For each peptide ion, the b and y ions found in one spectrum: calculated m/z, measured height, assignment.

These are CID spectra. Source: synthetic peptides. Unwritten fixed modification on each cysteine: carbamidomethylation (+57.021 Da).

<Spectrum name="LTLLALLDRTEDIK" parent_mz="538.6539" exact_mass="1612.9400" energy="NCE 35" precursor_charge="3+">
<x>215.14 260.20 328.22 438.72 441.31 495.27 512.34 551.81 587.33 625.43 643.87 677.88 700.41 750.94</x>
<y>90 130 20 20 20 40 20 50 130 10 140 80 999 160</y>
<assignment>"b2" "y2" "b3" "y7 2+" "b4" "y8 2+" "b5" "y9 2+" "y10 2+" "b6" "y11 2+" "b12 2+" "y12 2+" "y13 2+"</assignment>
</Spectrum>

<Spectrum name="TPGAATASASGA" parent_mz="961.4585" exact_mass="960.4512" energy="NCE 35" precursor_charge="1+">
<x>327.17 392.18 398.20 463.21 499.25 635.30 657.32 706.34 763.36 860.41 872.41</x>
<y>22 11 33 55 77 44 154 11 99 66 999</y>
<assignment>"b4" "y5" "b5" "y6" "b6" "y8" "b8" "y9" "y10" "y11" "b11"</assignment>
</Spectrum>

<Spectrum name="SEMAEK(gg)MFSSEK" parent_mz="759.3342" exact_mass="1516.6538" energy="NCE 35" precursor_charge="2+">
<x>217.08 276.16 348.12 363.19 364.67 419.16 450.22 461.19 485.74 534.73 548.20 550.26 578.24 585.78 597.29 621.76 651.30 686.28 715.82 728.33 790.34 921.38 970.47 1068.45 1099.51 1155.48 1170.55 1242.51 1301.59 1371.56</x>
<y>20 30 90 150 10 80 390 30 50 20 130 50 20 160 460 40 999 80 10 709 180 140 410 300 330 160 350 40 110 130</y>
<assignment>"b2" "y2" "b3" "y3" "y6 2+" "b4" "y4" "b7 2+" "y7 2+" "b8 2+" "b5" "y8 2+" "b9 2+" "y9 2+" "y5" "b10 2+" "y10 2+" "b11 2+" "y11 2+" "y6" "b6" "b7" "y7" "b8" "y8" "b9" "y9" "b10" "y10" "b11"</assignment>
</Spectrum>

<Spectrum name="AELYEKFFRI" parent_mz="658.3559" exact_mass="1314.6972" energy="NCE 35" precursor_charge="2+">
<x>201.09 288.20 314.17 355.72 420.24 435.27 477.23 501.77 558.32 582.34 592.81 606.28 622.84 710.43 734.37 839.48 881.44 1002.54 1028.51 1115.62</x>
<y>60 40 100 20 10 130 40 250 999 450 480 60 100 410 20 430 60 280 30 100</y>
<assignment>"b2" "y2" "b3" "y5 2+" "y6 2+" "y3" "b4" "y7 2+" "y8 2+" "y4" "b9 2+" "b5" "y9 2+" "y5" "b6" "y6" "b7" "y7" "b8" "y8"</assignment>
</Spectrum>

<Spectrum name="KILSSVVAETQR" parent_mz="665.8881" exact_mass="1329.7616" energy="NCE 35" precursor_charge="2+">
<x>242.19 303.18 355.27 364.24 399.76 401.72 404.23 442.30 464.28 488.76 514.80 529.33 533.27 545.30 578.83 601.84 604.30 628.40 703.37 727.47 798.51 802.44 889.47 927.55 976.51 1028.60 1089.59 1156.66 1202.67</x>
<y>74 74 148 37 74 37 333 148 74 74 74 222 407 74 111 925 925 444 999 407 222 518 518 185 666 111 962 296 370</y>
<assignment>"b2" "y2" "b3" "b7 2+" "b8 2+" "y7 2+" "y3" "b4" "b9 2+" "y9 2+" "b10 2+" "b5" "y4" "y10 2+" "b11 2+" "y11 2+" "y5" "b6" "y6" "b7" "b8" "y7" "y8" "b9" "y9" "b10" "y10" "b11" "y11"</assignment>
</Spectrum>

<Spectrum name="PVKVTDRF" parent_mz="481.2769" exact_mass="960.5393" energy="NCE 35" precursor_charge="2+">
<x>166.09 197.13 263.17 322.19 325.22 383.22 398.74 424.29 432.75 437.21 525.34 538.26 637.33 640.37 765.43 796.47 864.49</x>
<y>30 230 20 260 180 999 220 310 190 180 30 609 909 150 729 20 30</y>
<assignment>"y1" "b2" "b5 2+" "y2" "b3" "y6 2+" "b7 2+" "b4" "y7 2+" "y3" "b5" "y4" "y5" "b6" "y6" "b7" "y7"</assignment>
</Spectrum>

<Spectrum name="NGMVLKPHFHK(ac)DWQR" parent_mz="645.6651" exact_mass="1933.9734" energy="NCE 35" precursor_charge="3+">
<x>245.13 302.65 303.18 387.70 402.18 439.24 456.23 489.26 529.76 581.30 598.29 604.28 646.82 666.36 710.87 723.87 767.41 774.39 816.91 877.47 880.94 882.46 910.97 911.45 1024.54 1058.52 1161.60 1195.58 1292.63</x>
<y>10 10 220 10 70 30 100 210 130 100 110 110 10 30 250 200 889 130 999 60 90 180 60 110 30 80 10 10 40</y>
<assignment>"y3 2+" "y4 2+" "y2" "y5 2+" "b4" "b8 2+" "y6 2+" "y3" "y7 2+" "b10 2+" "y8 2+" "y4" "y9 2+" "b11 2+" "y10 2+" "b12 2+" "y11 2+" "y5" "b13 2+" "b8" "b14 2+" "y13 2+" "y14 2+" "y6" "b9" "y7" "b10" "y8" "y9"</assignment>
</Spectrum>

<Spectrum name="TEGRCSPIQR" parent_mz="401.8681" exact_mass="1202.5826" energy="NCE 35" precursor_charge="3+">
<x>152.09 175.12 231.10 257.16 300.68 303.18 346.15 380.69 394.67 416.26 444.22 451.21 458.74 487.25 513.31 515.24 551.77 600.35 691.28</x>
<y>20 40 130 120 20 70 120 80 30 50 20 30 10 999 250 30 240 10 30</y>
<assignment>"y2 2+" "y1" "b2" "y4 2+" "y5 2+" "y2" "b6 2+" "y6 2+" "b7 2+" "y3" "b4" "b8 2+" "y7 2+" "y8 2+" "y4" "b9 2+" "y9 2+" "y5" "b6"</assignment>
</Spectrum>

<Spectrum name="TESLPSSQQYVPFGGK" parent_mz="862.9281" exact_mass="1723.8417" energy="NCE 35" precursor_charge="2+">
<x>261.16 318.13 408.22 431.21 505.28 528.27 555.78 599.30 604.35 615.30 647.82 702.33 704.37 747.88 767.41 812.40 830.39 895.47 958.45 1023.53 1110.56 1121.51 1197.59 1220.58 1294.64 1407.73 1464.70 1494.76 1521.72 1578.74</x>
<y>30 30 20 50 999 60 20 10 130 30 509 20 110 90 90 30 40 60 30 40 40 80 50 450 569 20 30 20 10 30</y>
<assignment>"y3" "b3" "y4" "b4" "y5" "b5" "y10 2+" "y11 2+" "y6" "b6" "y12 2+" "b7" "y13 2+" "y14 2+" "y7" "y15 2+" "b8" "y8" "b9" "y9" "y10" "b10" "y11" "b11" "y12" "y13" "b13" "y14" "b14" "b15"</assignment>
</Spectrum>